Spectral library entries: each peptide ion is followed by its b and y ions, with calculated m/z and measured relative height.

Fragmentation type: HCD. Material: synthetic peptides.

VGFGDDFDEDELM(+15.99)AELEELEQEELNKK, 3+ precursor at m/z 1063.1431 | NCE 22
- 147.113; I=7.6 [y1]
- 157.097; I=6.3 [b2]
- 304.166; I=22.1 [b3]
- 361.187; I=13.5 [b4]
- 389.251; I=6.0 [y3]
- 476.214; I=58.1 [b5]
- 502.335; I=7.8 [y4]
- 509.264; I=5.6 [y8 2+]
- 591.241; I=43.2 [b6]
- 630.328; I=12.5 [y10 2+]
- 631.377; I=6.8 [y5]
- 694.849; I=5.0 [y11 2+]
- 738.309; I=24.7 [b7]
- 751.391; I=9.5 [y12 2+]
- 760.420; I=7.1 [y6]
- 851.431; I=19.7 [y14 2+]
- 853.336; I=26.3 [b8]
- 888.479; I=12.7 [y7]
- 924.948; I=16.5 [y15 2+]
- 981.490; I=27.6 [y16 2+]
- 982.379; I=13.5 [b9]
- 1017.521; I=13.0 [y8]
- 1046.012; I=35.9 [y17 2+]
- 1097.406; I=11.0 [b10]
- 1103.525; I=53.6 [y18 2+]
- 1168.047; I=59.6 [y19 2+]
- 1225.560; I=100.0 [y20 2+]
- 1259.648; I=9.5 [y10]
- 1299.094; I=65.5 [y21 2+]
- 1356.608; I=41.4 [y22 2+]
- 1442.632; I=47.2 [y24 2+]

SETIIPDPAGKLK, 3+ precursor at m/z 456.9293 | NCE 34
- 147.113; I=11.8 [y1]
- 217.082; I=52.2 [b2]
- 260.197; I=9.5 [y2]
- 307.205; I=55.3 [y6 2+]
- 318.130; I=25.7 [b3]
- 364.719; I=1.4 [y7 2+]
- 388.292; I=3.7 [y3]
- 413.245; I=35.4 [y8 2+]
- 431.214; I=16.2 [b4]
- 445.313; I=24.4 [y4]
- 469.787; I=12.8 [y9 2+]
- 516.350; I=21.1 [y5]
- 544.298; I=6.0 [b5]
- 576.853; I=0.7 [y11 2+]
- 613.403; I=100.0 [y6]
- 728.430; I=10.9 [y7]
- 825.483; I=51.1 [y8]
- 938.567; I=6.9 [y9]

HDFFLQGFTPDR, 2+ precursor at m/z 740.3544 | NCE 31
- 175.119; I=44.6 [y1]
- 253.093; I=100.0 [b2]
- 387.199; I=19.3 [y3]
- 400.162; I=27.7 [b3]
- 488.246; I=10.7 [y4]
- 547.230; I=18.9 [b4]
- 635.315; I=6.9 [y5]
- 660.314; I=10.1 [b5]
- 692.336; I=37.3 [y6]
- 788.373; I=11.1 [b6]
- 820.395; I=33.3 [y7]
- 933.479; I=37.9 [y8]
- 1080.547; I=35.2 [y9]
- 1227.616; I=55.1 [y10]
- 1342.643; I=39.6 [y11]

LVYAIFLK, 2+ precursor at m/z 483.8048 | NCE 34
- 147.113; I=23.2 [y1]
- 213.160; I=46.5 [b2]
- 260.197; I=42.1 [y2]
- 376.223; I=3.6 [b3]
- 377.729; I=1.9 [y6 2+]
- 407.265; I=65.4 [y3]
- 447.260; I=5.4 [b4]
- 520.349; I=29.2 [y4]
- 591.386; I=33.7 [y5]
- 707.413; I=0.8 [b6]
- 754.450; I=100.0 [y6]
- 853.518; I=12.7 [y7]

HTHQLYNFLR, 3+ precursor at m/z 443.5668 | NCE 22
- 175.119; I=14.3 [y1]
- 188.590; I=3.3 [b3 2+]
- 239.114; I=7.0 [b2]
- 252.619; I=100.0 [b4 2+]
- 275.161; I=3.1 [y4 2+]
- 288.203; I=10.7 [y2]
- 309.161; I=82.0 [b5 2+]
- 356.692; I=10.5 [y5 2+]
- 376.173; I=19.7 [b3]
- 390.693; I=25.9 [b6 2+]
- 413.235; I=2.6 [y6 2+]
- 435.271; I=28.0 [y3]
- 447.714; I=22.7 [b7 2+]
- 477.264; I=7.0 [y7 2+]
- 504.231; I=33.8 [b4]
- 521.249; I=6.3 [b8 2+]
- 545.793; I=2.5 [y8 2+]
- 549.314; I=91.5 [y4]
- 596.317; I=13.4 [y9 2+]
- 617.315; I=25.6 [b5]
- 712.378; I=97.2 [y5]
- 780.379; I=2.9 [b6]
- 825.462; I=24.9 [y6]
- 953.520; I=3.3 [y7]

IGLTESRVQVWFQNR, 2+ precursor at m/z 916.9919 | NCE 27
- 175.119; I=30.9 [y1]
- 289.162; I=7.8 [y2]
- 417.220; I=9.4 [y3]
- 564.289; I=15.6 [y4]
- 660.352; I=100.0 [y10 2+]
- 724.873; I=9.3 [y11 2+]
- 750.368; I=22.7 [y5]
- 757.420; I=7.3 [b7]
- 831.939; I=6.8 [y13 2+]
- 849.437; I=10.8 [y6]
- 856.489; I=12.4 [b8]
- 977.495; I=18.4 [y7]
- 1076.564; I=28.1 [y8]
- 1083.616; I=23.0 [b10]
- 1269.695; I=14.8 [b11]
- 1416.763; I=14.0 [b12]
- 1544.822; I=13.0 [b13]
- 1658.865; I=18.6 [b14]

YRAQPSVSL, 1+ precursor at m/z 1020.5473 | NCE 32
- 320.172; I=63.5 [b2]
- 391.209; I=97.8 [b3]
- 519.267; I=100.0 [b4]
- 703.352; I=25.2 [b6]
- 802.421; I=30.3 [b7]
- 889.453; I=63.2 [b8]

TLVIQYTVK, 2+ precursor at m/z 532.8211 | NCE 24
- 147.113; I=2.2 [y1]
- 215.139; I=66.7 [b2]
- 246.181; I=1.3 [y2]
- 314.207; I=18.8 [b3]
- 347.229; I=2.6 [y3]
- 376.221; I=1.3 [y6 2+]
- 425.755; I=9.4 [y7 2+]
- 427.292; I=1.7 [b4]
- 482.297; I=2.2 [y8 2+]
- 510.292; I=6.2 [y4]
- 555.350; I=0.5 [b5]
- 638.351; I=19.3 [y5]
- 718.413; I=0.3 [b6]
- 751.435; I=52.5 [y6]
- 819.461; I=0.7 [b7]
- 850.503; I=100.0 [y7]
- 963.587; I=1.7 [y8]

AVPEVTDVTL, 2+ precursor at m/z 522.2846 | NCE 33
- 132.102; I=100.0 [y1]
- 171.113; I=25.7 [b2]
- 233.150; I=69.8 [y2]
- 397.208; I=4.6 [b4]
- 712.351; I=8.1 [b7]
- 873.456; I=3.7 [y8]

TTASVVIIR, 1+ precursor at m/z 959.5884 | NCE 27
- 175.119; I=100.0 [y1]
- 288.203; I=6.4 [y2]
- 361.172; I=7.2 [b4]
- 401.287; I=10.9 [y3]
- 460.240; I=31.3 [b5]
- 559.309; I=47.2 [b6]
- 599.424; I=7.2 [y5]
- 672.393; I=33.2 [b7]

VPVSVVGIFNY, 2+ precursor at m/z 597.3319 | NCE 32
- 182.081; I=83.0 [y1]
- 197.128; I=32.0 [b2]
- 296.124; I=51.3 [y2]
- 296.197; I=11.9 [b3]
- 383.229; I=61.7 [b4]
- 482.297; I=81.9 [b5]
- 581.366; I=34.6 [b6]
- 638.387; I=100.0 [b7]
- 751.471; I=66.5 [b8]
- 898.540; I=17.3 [b9]

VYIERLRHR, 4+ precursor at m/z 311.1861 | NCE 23
- 175.119; I=5.2 [y1]
- 246.493; I=0.8 [y5 3+]
- 263.139; I=0.5 [b2]
- 289.507; I=0.5 [y6 3+]
- 291.185; I=0.1 [y4 2+]
- 312.178; I=0.4 [y2]
- 327.202; I=16.2 [y7 3+]
- 369.236; I=0.9 [y5 2+]
- 376.223; I=2.0 [b3]
- 381.556; I=100.0 [y8 3+]
- 433.757; I=1.0 [y6 2+]
- 490.299; I=1.0 [y7 2+]

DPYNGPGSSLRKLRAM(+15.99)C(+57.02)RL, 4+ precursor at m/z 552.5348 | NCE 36
- 132.102; I=17.4 [y1]
- 213.087; I=38.5 [b2]
- 376.150; I=9.8 [b3]
- 490.193; I=3.1 [b4]
- 502.950; I=4.1 [y12 3+]
- 521.957; I=5.4 [y13 3+]
- 532.297; I=4.7 [y8 2+]
- 538.290; I=2.3 [b15 3+]
- 554.308; I=28.4 [y14 3+]
- 573.315; I=100.0 [y15 3+]
- 611.330; I=85.5 [y16 3+]
- 665.684; I=50.3 [y17 3+]